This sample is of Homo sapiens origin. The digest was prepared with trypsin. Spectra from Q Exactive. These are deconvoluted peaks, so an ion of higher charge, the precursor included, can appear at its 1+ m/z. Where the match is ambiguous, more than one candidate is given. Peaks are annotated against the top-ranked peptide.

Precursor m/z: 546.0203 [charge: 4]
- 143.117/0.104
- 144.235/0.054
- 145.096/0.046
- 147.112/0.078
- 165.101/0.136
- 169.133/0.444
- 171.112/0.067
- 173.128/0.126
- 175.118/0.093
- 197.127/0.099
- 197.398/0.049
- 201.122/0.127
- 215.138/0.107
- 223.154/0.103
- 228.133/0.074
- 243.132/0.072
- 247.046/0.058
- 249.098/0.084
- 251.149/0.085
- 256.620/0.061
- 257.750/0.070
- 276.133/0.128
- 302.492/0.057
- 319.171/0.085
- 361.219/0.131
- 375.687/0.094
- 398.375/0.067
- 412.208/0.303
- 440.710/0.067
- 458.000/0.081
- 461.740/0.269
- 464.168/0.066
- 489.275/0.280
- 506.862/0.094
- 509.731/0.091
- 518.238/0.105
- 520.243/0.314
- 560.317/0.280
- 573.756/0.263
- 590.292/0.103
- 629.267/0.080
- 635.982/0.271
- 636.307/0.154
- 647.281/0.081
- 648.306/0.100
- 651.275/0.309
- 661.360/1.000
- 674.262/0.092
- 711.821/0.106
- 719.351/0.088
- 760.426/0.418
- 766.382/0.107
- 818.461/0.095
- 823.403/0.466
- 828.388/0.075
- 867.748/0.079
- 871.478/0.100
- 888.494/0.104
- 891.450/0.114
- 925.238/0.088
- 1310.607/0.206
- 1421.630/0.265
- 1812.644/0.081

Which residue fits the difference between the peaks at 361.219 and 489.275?
The interval measures 128.056 and matches glutamine (Q), residue mass 128.059.

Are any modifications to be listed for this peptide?
The answer is no.

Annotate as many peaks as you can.
y1 +R 175.118, y3 +VS 361.219, y4 +Q 489.275, y5 +A 560.317, y6 +T 661.360, y7 +V 760.426, y8 +Q 888.494, y14++ 828.388, y15+++ +L 590.292, y16+++ +H 635.982, b2 +FQ 276.133, b6++ 375.687, b10++ 647.281, b11 +Q 1421.630

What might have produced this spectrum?
FQHLSHYDQHQVTAQVSR (99%)